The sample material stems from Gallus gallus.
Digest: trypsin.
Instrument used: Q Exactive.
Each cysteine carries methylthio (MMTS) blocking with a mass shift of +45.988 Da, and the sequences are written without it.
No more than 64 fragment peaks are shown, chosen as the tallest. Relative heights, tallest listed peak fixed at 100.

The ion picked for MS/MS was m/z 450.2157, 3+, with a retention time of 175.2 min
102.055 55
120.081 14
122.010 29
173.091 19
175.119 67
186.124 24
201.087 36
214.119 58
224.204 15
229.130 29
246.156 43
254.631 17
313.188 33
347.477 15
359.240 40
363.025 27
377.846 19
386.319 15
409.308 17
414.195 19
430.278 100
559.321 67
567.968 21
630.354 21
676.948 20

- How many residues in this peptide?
  Number of residues: 13.

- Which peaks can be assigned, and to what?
  102.055 (Imm-E) | 173.091 (AE-CO internal) | 175.119 (y1) | 186.124 (a2) | 201.087 (AE internal) | 214.119 (b2) | 229.130 (y2-NH3) | 246.156 (y2) | 313.188 (b3) | 359.240 (y3) | 430.278 (y4) | 559.321 (y5) | 630.354 (y6)

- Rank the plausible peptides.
  VNVAECGAEALAR
Match confidence: 99%

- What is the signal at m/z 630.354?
  m/z 630.354 is labelled y6, which refers to the last 6 residues (AEALAR), charge 1+.

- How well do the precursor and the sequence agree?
  The m/z calculates to 450.2164, so the error is -1.7 ppm.

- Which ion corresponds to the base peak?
  mz=430.278; ion=y4; description=the last 4 residues (ALAR), charge 1+

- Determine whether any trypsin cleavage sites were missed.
  None.